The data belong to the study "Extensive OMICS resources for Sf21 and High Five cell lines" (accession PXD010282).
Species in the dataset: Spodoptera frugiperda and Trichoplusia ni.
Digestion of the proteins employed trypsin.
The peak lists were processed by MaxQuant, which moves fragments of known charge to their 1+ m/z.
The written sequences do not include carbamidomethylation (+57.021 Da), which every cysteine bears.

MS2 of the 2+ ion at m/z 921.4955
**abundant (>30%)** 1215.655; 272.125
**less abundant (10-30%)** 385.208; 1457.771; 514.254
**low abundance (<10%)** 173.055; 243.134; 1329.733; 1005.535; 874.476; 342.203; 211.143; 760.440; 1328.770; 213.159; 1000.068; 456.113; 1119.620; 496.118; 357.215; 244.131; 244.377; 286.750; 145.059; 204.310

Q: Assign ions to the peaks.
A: 145.059 = a1, 173.055 = b1, 211.143 = int. LP, 213.159 = int. VI, 243.134 = int. IE, 244.131 = a2, 272.125 = b2, 342.203 = int. VIE, 357.215 = a3, 385.208 = b3, 514.254 = b4, 760.440 = y6, 874.476 = y7, 1005.535 = y8, 1215.655 = y10, 1457.771 = y12

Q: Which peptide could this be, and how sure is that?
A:
1. (carb)-EVIELPLMNPELFVR - very likely, 90%

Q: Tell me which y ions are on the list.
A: y6, y7, y8, y10 and y12.

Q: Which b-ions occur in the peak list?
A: b1, b2, b3 and b4.